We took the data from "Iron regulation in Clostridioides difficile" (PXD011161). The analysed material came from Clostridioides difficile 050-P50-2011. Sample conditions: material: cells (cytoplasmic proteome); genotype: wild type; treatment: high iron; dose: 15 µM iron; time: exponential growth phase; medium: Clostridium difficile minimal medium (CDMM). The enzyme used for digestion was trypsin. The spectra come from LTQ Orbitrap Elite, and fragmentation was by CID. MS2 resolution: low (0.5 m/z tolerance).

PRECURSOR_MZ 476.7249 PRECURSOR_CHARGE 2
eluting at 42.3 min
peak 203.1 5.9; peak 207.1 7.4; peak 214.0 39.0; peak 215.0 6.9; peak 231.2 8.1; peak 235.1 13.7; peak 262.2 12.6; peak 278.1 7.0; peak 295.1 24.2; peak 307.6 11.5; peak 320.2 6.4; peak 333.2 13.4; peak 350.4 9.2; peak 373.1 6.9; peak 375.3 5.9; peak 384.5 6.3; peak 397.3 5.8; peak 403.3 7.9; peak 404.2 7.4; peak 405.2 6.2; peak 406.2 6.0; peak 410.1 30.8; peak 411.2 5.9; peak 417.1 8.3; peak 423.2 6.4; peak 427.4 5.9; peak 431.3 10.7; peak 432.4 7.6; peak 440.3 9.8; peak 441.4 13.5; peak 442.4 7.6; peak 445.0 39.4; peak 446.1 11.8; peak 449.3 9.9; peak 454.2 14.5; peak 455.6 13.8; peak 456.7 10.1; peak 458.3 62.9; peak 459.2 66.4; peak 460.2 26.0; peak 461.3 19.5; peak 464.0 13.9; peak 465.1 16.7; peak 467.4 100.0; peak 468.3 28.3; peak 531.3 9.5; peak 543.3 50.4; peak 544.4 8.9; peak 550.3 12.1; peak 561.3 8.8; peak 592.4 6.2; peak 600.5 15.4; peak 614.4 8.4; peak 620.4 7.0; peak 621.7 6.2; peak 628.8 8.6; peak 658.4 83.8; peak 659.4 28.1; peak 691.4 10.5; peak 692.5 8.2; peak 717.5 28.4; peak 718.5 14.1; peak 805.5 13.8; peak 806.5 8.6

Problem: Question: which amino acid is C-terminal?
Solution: K = lysine.

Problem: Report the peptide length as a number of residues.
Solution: 8 residues in total.

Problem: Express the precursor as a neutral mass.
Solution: The value is 951.435 Da, the product of (m/z − 1.00728) and 2.

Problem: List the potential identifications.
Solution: FM(ox)DPLADK
Confidence: 99%

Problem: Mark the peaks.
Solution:
262.2: y2
278.1: b2-17
295.1: b2
333.2: y3
403.3: y7^2+
410.1: b3
411.2: b3 M+1
467.4: prec-18^2+
543.3: y5
544.4: y5 M+1
620.4: b5
658.4: y6
659.4: y6 M+1
691.4: b6
805.5: y7
806.5: y7 M+1

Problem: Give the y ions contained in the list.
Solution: y2, y3, y5, y6 and y7.

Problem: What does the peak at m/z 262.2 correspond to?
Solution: The peak at m/z 262.2 is the ion y2, which here means the last 2 residues (DK), charge 1+.

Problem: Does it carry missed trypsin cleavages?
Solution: It has none.

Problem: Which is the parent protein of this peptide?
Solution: CDP-diacylglycerol--glycerol-3-phosphate 3-phosphatidyltransferase (pgsA, A0AAX3GVV3), residues 63 to 70.